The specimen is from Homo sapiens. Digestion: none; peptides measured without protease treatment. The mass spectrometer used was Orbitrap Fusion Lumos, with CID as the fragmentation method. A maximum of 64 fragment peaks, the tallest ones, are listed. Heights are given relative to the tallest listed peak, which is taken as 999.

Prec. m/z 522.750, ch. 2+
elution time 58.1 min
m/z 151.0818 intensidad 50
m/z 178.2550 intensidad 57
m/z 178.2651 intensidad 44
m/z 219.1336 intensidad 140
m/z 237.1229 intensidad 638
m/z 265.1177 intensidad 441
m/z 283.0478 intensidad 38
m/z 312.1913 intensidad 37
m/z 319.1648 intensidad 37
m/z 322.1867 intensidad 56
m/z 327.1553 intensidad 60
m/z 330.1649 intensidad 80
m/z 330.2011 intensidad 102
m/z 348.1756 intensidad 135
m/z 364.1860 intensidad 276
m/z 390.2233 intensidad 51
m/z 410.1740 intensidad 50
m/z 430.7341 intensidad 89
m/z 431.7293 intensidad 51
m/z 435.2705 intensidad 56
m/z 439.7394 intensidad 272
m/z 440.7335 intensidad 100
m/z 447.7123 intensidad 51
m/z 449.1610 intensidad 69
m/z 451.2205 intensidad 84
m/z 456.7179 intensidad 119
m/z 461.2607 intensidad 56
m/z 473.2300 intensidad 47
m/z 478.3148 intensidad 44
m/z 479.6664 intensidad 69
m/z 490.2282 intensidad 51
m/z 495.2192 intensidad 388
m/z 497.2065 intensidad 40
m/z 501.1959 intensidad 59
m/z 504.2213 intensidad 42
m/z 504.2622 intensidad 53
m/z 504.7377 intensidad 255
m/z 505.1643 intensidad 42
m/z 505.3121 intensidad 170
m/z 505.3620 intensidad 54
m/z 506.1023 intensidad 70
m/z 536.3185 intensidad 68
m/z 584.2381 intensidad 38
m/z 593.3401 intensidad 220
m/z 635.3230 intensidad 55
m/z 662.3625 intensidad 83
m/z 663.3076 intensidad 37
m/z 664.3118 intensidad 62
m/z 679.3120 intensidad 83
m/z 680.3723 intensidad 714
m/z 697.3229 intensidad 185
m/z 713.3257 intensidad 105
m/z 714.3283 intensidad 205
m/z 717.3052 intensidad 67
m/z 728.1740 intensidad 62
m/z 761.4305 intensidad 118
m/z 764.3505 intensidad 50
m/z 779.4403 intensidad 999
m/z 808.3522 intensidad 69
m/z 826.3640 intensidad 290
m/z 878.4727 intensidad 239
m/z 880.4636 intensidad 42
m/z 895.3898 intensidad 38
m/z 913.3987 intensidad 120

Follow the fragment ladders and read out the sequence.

Precursor record: m/z 522.750 | charge 2+ | neutral mass 1043.485 Da.

y series (read from the C-terminus; start 19.018, water plus a proton):
y2 219.1336: +200.1158 = possibly L/I + S, or T + V (order not shown)
y3 348.1756: +129.0420 = E
y4 461.2607: +113.0851 = L/I
y6 635.3230: +174.0623 = possibly A + C, or S + S (order not shown)
Intact peptide (MH+) less the final y ion: 409.17 = residues not identified by this step

Stepping through the b ions from the N-terminus, beginning from a proton (1.007):
b ion 410.1740: +409.1667 = residues not identified by this step
b ion 497.2065: +87.0325 = S
b ion 584.2381: +87.0316 = S
b ion 697.3229: +113.0848 = L/I
b ion 826.3640: +129.0411 = E
b ion 913.3987: +87.0347 = S
How far from the last b ion to MH+ minus water? 113.08 = L/I

Putting the steps together: [409.1667 Da]SSLESL. This is not a full sequence. Any L could be I.

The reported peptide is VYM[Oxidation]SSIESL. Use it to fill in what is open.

409.1667 = VYM[Oxidation] (calculated 409.167)
Peptide mass: 1043.485 Da (calculated).

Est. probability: 99%
Fragment matches:
| m/z | ion |
|---|---|
| 219.1336 | y2 |
| 330.1649 | y3-H2O |
| 348.1756 | y3 |
| 410.1740 | b3 |
| 461.2607 | y4 |
| 497.2065 | b4 |
| 584.2381 | b5 |
| 635.3230 | y6 |
| 679.3120 | b6-H2O |
| 697.3229 | b6 |
| 764.3505 | y7-H2O |
| 808.3522 | b7-H2O |
| 826.3640 | b7 |
| 895.3898 | b8-H2O |
| 913.3987 | b8 |
Likely also present: TYVSGTLRF, charge 2, m/z 522.28; its peaks: b2 265.1177, y2 322.1867, b3 364.1860, y3 435.2705, b4 451.2205, y4 536.3185, y5 593.3401, y6 680.3723, y7 779.4403, b8 878.4727